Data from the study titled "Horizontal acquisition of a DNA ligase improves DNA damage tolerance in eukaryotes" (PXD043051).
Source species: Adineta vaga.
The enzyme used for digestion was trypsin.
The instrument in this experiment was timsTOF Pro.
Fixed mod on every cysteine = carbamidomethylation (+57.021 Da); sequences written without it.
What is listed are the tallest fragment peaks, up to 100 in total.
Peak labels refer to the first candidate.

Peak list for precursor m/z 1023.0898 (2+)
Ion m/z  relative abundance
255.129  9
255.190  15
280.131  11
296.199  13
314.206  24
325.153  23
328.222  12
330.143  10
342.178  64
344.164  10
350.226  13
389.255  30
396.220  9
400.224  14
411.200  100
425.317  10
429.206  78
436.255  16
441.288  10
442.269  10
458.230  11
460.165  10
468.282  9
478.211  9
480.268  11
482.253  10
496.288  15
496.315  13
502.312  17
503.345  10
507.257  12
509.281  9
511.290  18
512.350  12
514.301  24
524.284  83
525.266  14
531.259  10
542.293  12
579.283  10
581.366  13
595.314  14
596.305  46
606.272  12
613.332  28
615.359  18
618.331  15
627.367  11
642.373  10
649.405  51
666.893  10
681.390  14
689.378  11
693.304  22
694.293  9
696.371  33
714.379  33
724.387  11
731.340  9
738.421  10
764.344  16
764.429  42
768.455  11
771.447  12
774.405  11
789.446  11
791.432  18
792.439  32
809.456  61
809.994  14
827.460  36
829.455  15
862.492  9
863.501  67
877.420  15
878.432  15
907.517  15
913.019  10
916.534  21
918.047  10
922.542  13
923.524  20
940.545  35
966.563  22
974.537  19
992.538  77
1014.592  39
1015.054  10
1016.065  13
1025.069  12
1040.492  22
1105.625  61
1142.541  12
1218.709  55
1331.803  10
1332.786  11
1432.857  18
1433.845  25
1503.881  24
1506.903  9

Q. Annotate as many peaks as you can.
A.
  389.255 y3 +NKK
  649.405 y5 +FL
  764.429 y6 +D
  863.501 y7 +V
  992.538 y8 +E
  1105.625 y9 +L
  1218.709 y10 +I
  1331.803 y11 +L
  1432.857 y12 +T
  1503.881 y13 +A
  916.534 y16^2+ +QSI
  342.178 b3 +NVQ
  429.206 b4 +S
  542.293 b5 +I
  613.332 b6 +A
  714.379 b7 +T
  827.460 b8 +L
  940.545 b9 +I
  974.537 y8-H2O
  907.517 y16-H2O^2+
  325.153 b3-NH3
  411.200 b4-H2O
  524.284 b5-H2O
  525.266 b5-NH3
  595.314 b6-H2O
  596.305 b6-NH3
  696.371 b7-H2O
  809.456 b8-H2O
  922.542 b9-H2O
  923.524 b9-NH3
  514.301 a5
  328.222 int(TLI)

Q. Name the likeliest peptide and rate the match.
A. NVQSIATLILEVDFLNKK
Estimated probability: 0.99

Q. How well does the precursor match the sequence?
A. The calculated value is m/z 1023.0857, and the resulting error is +4.0 ppm.